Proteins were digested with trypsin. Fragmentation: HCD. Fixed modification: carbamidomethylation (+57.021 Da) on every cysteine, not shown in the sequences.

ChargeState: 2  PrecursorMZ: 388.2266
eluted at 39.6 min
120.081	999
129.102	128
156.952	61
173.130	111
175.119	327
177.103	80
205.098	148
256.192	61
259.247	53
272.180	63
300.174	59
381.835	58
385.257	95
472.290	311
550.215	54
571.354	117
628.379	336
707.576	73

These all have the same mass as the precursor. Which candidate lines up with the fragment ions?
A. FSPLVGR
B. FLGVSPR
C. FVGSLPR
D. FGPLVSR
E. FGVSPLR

E - FGVSPLR.

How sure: 0.98
Assigned peaks: 120.081 = Imm-F; 175.119 = y1; 177.103 = a2; 205.098 = b2; 385.257 = y3; 472.290 = y4; 571.354 = y5; 628.379 = y6